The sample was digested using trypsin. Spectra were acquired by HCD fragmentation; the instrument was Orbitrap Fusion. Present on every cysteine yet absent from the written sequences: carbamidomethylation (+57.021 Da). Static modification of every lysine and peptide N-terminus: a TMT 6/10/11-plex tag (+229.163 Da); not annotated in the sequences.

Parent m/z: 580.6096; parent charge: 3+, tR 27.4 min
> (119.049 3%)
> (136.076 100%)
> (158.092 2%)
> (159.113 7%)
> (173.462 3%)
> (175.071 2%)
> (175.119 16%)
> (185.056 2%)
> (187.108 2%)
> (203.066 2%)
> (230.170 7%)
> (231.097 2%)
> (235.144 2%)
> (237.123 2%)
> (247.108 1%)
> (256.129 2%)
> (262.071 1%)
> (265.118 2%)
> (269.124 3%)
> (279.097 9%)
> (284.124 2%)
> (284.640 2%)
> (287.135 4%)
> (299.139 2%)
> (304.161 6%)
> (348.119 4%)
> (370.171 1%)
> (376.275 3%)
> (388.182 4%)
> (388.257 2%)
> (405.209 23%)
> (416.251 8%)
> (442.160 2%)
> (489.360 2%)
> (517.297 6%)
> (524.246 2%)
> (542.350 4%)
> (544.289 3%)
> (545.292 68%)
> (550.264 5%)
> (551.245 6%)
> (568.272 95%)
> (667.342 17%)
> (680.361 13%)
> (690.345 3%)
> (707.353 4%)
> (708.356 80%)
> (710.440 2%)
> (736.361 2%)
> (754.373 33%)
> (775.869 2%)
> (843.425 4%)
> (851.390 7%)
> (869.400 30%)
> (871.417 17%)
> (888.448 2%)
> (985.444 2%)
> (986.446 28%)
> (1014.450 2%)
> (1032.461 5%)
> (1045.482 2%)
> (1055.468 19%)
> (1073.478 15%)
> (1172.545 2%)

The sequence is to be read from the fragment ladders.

A precursor at m/z 580.6096 with charge 3+ means a neutral mass of 1738.807 Da.

y fragments, read from the C-terminus, starting with one water and one proton (19.018):
y1 175.119: +156.101 = R
y2 304.161: +129.042 = E
y3 405.209: +101.048 = T
y4 568.272: +163.063 = Y
y5 667.342: +99.070 = V
y6 754.373: +87.031 = S
y7 869.400: +115.027 = D
y8 1032.461: +163.061 = Y
Spacing between the final y ion and MH+: 707.35 = a stretch of undetermined residues

In the b series, reading runs from the N-terminus and begins at a proton (1.007):
b1 416.251: +415.244 = W with the terminal +229.16
b2 545.292: +129.041 = E
b3 708.356: +163.064 = Y
b4 871.417: +163.061 = Y
b5 986.446: +115.029 = D
b6 1073.478: +87.032 = S
b7 1172.545: +99.067 = V

This spectrum was matched to WEYYDSVYTER, which has a computed mass of 1738.804 Da.

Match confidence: 0.99
Peak assignments: y1 175.12, y2 304.16, y3 405.21, y4 568.27, y4²⁺ 284.64, y5 667.34, y6 754.37, y7 869.40, y8 1032.46, b1 416.25, b2 545.29, b3 708.36, b4 871.42, b5 986.45, b6 1073.48, b7 1172.55, y1-NH3 158.09, y2-NH3 287.14, y3-NH3 388.18, y4-H2O 550.26, y4-NH3 551.25, y6-H2O 736.36, y7-H2O 851.39, y8-H2O 1014.45, b3-H2O 690.35, b6-H2O 1055.47, a1 388.26, a2 517.30, a3 680.36, a4 843.43, a6 1045.48, internal-SV-CO 159.11, internal-DS-CO 175.07, internal-DS-H2O 185.06, internal-SV 187.11, internal-DS 203.07, internal-TE 231.10, internal-YT-CO 237.12, internal-YT-H2O 247.11, internal-YT 265.12, internal-YD 279.10, internal-YYD 442.16, Imm-Y 136.08, intact tag 230.17